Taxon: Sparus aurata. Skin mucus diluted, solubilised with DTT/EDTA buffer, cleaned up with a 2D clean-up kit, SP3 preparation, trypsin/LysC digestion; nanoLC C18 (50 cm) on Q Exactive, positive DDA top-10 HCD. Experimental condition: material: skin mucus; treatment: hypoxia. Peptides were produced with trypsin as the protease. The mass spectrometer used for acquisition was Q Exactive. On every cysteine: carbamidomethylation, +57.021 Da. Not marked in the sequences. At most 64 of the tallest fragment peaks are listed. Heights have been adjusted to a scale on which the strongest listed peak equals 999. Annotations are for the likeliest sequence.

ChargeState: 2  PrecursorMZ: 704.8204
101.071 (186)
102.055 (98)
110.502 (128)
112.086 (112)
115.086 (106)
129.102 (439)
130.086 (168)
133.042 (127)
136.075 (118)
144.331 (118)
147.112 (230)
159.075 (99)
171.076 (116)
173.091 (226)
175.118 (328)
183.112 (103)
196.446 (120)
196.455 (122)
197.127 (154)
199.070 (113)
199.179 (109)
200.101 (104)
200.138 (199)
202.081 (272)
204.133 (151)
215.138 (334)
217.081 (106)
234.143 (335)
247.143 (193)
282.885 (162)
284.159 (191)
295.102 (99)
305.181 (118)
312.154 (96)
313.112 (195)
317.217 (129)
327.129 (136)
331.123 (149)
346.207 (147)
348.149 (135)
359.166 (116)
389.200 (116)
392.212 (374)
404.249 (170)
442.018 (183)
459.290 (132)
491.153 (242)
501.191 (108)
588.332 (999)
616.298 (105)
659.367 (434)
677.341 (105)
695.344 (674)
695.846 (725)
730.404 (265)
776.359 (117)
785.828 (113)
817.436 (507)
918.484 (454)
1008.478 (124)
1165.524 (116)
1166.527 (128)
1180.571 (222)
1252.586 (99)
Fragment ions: y1 +K at 147.112; y2 +S at 234.143; y3 +A at 305.181; y4 +S at 392.212; y6 +PV at 588.332; y7 +A at 659.367; y8 +A at 730.404; y9 +S at 817.436; y10 +T at 918.484; b2 +[+42.0106]-SS at 217.081; b3 +N at 331.123; b4 +C at 491.153; y1-H2O at 129.102; y1-NH3 at 130.086; b2-H2O at 199.070; b3-H2O at 313.112; a1 at 102.055; int. PVS at 284.159; immonium C(cam) at 133.042
Suggested sequence: [+42.0106]-SSNCTSAAPVSASK
Confidence: 99%
Formula: C55H93N17O24S
Calculated monoisotopic mass: 1407.6300 Da
Explained intensity: 42%
Cleavages seen: 11 of 13
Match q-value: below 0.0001
Protein: 1-phosphatidylinositol-5-phosphate 4-kinase (PIP4K2B, A0A671TLD4)
Protein positions: 2-15
Organism: Sparus aurata
Measured neutral mass: 1407.626 Da
Residues the ladder does not order: S1-S2, P9-V10